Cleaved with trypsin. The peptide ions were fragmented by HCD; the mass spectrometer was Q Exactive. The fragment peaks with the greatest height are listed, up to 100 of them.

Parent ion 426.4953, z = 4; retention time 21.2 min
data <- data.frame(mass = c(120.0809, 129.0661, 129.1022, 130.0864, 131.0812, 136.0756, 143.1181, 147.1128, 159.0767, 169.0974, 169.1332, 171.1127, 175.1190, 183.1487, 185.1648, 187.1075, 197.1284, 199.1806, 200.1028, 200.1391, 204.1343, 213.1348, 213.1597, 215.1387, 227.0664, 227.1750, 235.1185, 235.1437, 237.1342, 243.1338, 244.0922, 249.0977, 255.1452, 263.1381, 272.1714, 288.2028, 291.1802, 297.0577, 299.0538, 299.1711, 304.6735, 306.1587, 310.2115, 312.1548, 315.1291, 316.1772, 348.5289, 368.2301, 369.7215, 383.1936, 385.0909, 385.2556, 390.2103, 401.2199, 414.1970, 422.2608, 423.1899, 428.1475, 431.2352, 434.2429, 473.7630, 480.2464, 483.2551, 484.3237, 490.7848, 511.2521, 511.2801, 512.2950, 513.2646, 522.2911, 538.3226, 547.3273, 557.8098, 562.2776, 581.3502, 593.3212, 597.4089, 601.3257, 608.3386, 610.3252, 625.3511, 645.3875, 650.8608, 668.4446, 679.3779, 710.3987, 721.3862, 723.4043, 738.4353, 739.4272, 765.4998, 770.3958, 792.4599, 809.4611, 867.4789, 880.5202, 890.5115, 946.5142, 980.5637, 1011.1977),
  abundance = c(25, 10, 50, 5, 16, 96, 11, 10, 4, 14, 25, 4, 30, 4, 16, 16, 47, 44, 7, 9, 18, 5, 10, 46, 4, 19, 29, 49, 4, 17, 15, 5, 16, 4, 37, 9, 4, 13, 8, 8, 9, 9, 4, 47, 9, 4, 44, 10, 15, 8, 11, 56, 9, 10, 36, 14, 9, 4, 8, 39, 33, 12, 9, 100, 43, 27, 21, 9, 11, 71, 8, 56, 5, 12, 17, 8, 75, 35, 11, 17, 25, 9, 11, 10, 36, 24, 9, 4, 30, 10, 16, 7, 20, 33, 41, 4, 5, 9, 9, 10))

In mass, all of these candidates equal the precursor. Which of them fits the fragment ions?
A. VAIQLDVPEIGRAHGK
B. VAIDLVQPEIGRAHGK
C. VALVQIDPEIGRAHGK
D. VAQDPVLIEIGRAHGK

Answer: D

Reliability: 99%
Annotated peaks: 547.33 [y(10)++], 129.10 [y(1)-H2O+], 312.15 [internal DPV], 490.78 [y(9)++], 867.48 [y(8)+], 434.24 [y(8)++], 414.20 [b(4)+], 738.44 [y(7)+], 511.25 [b(5)+], 625.35 [y(6)+], 204.13 [y(2)+], 610.33 [b(6)+], 187.11 [y(2)-NH3+], 369.72 [y(7)++], 143.12 [a(2)+], 147.11 [y(1)+], 980.56 [y(9)+], 483.26 [a(5)+], 645.39 [y(12)++], 315.13 [internal AQD], 299.17 [b(3)+], 538.32 [y(10)-H2O++], 130.09 [y(1)-NH3+], 310.21 [internal PVL], 171.11 [b(2)+], 723.40 [b(7)+]
Probably mixed in: AKPVDPALVLPR, 3+, precursor 425.93. Ions: 175.12 [y(1)+], 200.14 [b(2)+], 272.17 [y(2)+], 385.26 [y(3)+], 484.32 [y(4)+], 597.41 [y(5)+], 608.34 [b(6)+], 668.44 [y(6)+], 679.38 [b(7)+], 765.50 [y(7)+], 792.46 [b(8)+], 880.52 [y(8)+]